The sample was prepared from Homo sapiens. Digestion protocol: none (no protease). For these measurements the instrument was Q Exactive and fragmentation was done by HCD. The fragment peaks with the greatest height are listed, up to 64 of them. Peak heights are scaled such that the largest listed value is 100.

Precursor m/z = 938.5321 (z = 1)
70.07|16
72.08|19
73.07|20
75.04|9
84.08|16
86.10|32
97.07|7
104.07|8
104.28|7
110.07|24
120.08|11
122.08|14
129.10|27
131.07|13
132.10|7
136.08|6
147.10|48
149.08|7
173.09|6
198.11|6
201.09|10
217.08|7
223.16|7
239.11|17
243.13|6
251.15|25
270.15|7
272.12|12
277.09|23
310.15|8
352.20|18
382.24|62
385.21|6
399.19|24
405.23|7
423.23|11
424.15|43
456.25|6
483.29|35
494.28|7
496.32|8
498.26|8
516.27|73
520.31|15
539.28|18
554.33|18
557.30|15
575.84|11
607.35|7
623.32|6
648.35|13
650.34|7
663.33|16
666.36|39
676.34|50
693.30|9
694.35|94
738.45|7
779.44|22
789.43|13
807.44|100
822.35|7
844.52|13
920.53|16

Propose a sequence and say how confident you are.
AEALATHIL [confident]

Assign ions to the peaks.
132.10  y1
382.24  y3
483.29  y4
554.33  y5
738.45  y7
201.09  b2
272.12  b3
385.21  b4
456.25  b5
694.35  b7
807.44  b8
539.28  b6-18
676.34  b7-18
789.43  b8-18
173.09  a2
666.36  a7
779.44  a8
920.53  p-18
223.16  int(HI-28)
239.11  int(TH)
251.15  int(HI)
310.15  int(ATH)
352.20  int(THI)
423.23  int(LATH)
86.10  immonium L/I
110.07  immonium H

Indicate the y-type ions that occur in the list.
y1, y3, y4, y5 and y7.

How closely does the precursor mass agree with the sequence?
Calc. m/z 938.5306, error +1.6 ppm.

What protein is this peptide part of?
A-kinase anchor protein 11 (AKAP11, Q9UKA4), residues 1199 to 1207.

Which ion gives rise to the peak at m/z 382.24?
The signal at m/z 382.24 corresponds to y3, namely the last 3 residues (HIL), charge 1+.